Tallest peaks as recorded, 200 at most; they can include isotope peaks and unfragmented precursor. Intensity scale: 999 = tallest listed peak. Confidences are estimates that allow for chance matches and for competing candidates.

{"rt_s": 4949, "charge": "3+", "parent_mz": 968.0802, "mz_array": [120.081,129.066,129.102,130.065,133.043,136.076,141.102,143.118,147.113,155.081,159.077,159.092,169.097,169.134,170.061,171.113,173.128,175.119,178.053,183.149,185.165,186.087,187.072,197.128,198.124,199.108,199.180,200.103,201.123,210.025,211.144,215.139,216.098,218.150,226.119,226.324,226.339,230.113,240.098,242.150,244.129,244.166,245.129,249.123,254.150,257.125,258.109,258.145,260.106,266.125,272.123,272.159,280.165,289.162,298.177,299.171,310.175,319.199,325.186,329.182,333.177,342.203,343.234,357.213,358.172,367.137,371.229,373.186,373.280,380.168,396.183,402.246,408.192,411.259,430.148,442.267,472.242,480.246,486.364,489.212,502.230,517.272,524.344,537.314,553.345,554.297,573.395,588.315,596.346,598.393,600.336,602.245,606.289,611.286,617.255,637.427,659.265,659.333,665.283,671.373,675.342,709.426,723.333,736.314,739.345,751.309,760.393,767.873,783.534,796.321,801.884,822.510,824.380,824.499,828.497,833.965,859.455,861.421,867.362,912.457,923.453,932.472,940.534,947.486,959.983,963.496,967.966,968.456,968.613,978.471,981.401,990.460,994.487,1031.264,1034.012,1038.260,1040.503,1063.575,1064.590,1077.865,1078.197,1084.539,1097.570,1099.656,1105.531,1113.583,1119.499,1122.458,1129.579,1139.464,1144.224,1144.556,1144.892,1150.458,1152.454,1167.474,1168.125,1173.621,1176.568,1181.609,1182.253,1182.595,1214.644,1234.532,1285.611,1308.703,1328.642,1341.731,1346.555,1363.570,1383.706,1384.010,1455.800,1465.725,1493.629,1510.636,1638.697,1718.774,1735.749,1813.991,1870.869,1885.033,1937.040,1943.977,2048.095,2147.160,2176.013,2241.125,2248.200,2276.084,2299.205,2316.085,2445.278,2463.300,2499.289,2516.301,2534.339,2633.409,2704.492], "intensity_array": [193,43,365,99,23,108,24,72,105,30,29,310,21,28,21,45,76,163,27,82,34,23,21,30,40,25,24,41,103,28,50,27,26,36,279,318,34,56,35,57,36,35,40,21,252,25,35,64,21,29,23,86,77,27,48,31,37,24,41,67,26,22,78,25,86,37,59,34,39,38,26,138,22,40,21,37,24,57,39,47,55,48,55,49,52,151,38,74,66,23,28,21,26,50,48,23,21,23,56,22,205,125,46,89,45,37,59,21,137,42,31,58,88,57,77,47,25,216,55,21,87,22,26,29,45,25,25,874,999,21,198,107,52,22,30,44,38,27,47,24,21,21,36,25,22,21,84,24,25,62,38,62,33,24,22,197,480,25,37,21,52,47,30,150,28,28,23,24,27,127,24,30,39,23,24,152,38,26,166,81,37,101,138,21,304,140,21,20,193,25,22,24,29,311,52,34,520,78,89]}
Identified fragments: 120.081 [imm. F], 159.092 [imm. W], 175.119 [y1], 186.087 [b2], 260.106 [internal GMA], 289.162 [y2], 373.186 [internal PQF], 380.168 [b4], 402.246 [y3], 502.230 [internal PQFE], 517.272 [y4], 588.315 [y5], 602.245 [internal PGMAMN], 617.255 [internal PQFED], 665.283 [b7], 675.342 [y6], 736.314 [b8], 861.421 [y7], 867.362 [b9], 981.401 [b10], 990.460 [y8], 1119.499 [y9], 1150.458 [b11-NH3], 1167.474 [b11], 1234.532 [y10], 1346.555 [y11-NH3], 1363.570 [y11], 1493.629 [y12-NH3], 1510.636 [y12], 1638.697 [y13], 1735.749 [y14]
Match: ANHGPGMAMNWPQFEDEEWSADLNR, 0.99
Modifications: none
Chemical formula: C125H176N36O41S2
Calculated monoisotopic mass: 2901.2235 Da
Explained intensity: 21%
Source protein: Protein kinase C and casein kinase substrate in neurons 2 protein (Pacsin2, Q9QY17)
Position in protein: 288-312
Neutral mass: 2901.219 Da
Looks chimeric with: LSAVAQSTVYAFSARPLAGGEPVSLGSLR/3 at m/z 968.86, with 201.123 [b2], 272.159 [b3], 371.229 [b4], 442.267 [b5], 828.497 [y8], 1813.991 [y18], 1885.033 [y19], 2048.095 [y20], 2147.160 [y21], 2248.200 [y22], 2463.300 [y24], 2534.339 [y25], 2633.409 [y26]

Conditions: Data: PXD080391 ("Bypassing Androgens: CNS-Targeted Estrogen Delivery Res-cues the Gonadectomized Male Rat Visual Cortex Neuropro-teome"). The sample was taken from Rattus norvegicus. The study asks how androgen deprivation by orchiectomy changes the visual cortex proteome of male Brown Norway rats. It also tests whether brain-targeted estradiol delivery from DHED prodrug eye drops reverses these changes. The discovery comparison is intact (naive) versus orchiectomized rats, n=5 each; a second set compares orchiectomized rats given DHED or vehicle eye drops for 21 days. The sample was digested using trypsin. Run on Orbitrap Exploris 480.